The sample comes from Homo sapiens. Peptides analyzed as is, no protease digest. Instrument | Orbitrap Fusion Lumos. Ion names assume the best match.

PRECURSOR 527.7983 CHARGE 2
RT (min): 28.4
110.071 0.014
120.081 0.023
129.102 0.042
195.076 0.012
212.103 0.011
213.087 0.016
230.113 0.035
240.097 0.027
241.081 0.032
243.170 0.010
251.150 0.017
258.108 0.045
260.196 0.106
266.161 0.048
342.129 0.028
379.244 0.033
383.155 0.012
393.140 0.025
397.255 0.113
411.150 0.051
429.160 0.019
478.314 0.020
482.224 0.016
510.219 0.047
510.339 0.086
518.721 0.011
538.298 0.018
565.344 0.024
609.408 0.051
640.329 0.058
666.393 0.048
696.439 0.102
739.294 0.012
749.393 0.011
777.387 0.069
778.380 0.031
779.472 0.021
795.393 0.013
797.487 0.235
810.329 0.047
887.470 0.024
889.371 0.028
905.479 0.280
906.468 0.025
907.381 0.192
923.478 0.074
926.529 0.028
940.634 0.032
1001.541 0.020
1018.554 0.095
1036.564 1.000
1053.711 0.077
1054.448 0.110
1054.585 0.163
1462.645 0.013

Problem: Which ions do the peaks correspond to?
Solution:
ion	m/z
y2 +KI	260.196
y3 +H	397.255
y4 +I	510.339
y5 +V	609.408
y6 +S	696.439
y7 +T	797.487
y8 +E	926.529
b2 +QE	258.108
b7	795.393
y2-NH3	243.170
y3-H2O	379.244
y7-H2O	779.472
b2-H2O	240.097
b2-NH3	241.081
b3-NH3	342.129
b4-NH3	429.160
b6-H2O	640.329
b7-H2O	777.387
b8-H2O	905.479
b8-NH3	906.468
a2	230.113
p	1054.585
int(VIHK)	478.314
H immonium	110.071

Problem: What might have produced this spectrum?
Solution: QETSVIHKI
Conf.: 99%
Alternatives: nothing close

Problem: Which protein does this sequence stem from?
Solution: Zinc finger protein 654 (ZNF654, Q8IZM8), residues 719 to 727.

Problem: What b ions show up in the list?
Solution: b2 and b7.